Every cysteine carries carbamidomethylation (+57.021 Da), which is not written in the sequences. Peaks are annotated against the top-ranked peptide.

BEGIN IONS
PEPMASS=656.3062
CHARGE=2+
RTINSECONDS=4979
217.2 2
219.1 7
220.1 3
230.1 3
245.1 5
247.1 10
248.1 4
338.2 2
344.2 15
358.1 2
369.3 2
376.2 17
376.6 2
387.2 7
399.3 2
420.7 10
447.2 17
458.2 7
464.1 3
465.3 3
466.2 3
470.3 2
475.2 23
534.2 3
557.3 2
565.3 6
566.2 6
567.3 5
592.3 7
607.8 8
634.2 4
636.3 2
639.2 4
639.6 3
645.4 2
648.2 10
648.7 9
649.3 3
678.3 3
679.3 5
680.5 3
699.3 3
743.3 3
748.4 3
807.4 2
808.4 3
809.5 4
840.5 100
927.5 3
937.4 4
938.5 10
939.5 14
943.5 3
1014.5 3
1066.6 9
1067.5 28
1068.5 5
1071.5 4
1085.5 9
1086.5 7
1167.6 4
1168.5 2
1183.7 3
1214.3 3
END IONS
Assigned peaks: y4 at 464.1; y5 +T at 565.3; y6 +L at 678.3; y7 +E at 807.4; b2 +VF at 247.1; b3 +E at 376.2; b5 +EE at 634.2; y4-NH3 at 447.2; b3-H2O at 358.1; a2 at 219.1; precursor-NH3++ at 648.2
Best match: VFEEELTDAMK
Certainty: fairly confident, 90%
Error: -6.5 ppm
Share of listed intensity explained: 17%
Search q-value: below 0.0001
Protein match: G protein-coupled receptor kinase (AB1Y20_007147, A0AB34IWA1)

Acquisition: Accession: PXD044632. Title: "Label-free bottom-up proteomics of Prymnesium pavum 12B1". The material is from Prymnesium parvum. The sample: strain: 12B1; material: lyophilized cell pellet; extract: tryptic peptides (urea/SDS lysate). Enzyme used for proteolysis: trypsin. Instrument and fragmentation method: Orbitrap Fusion, CID. Fragment masses are of low resolution, good to about 0.5 m/z.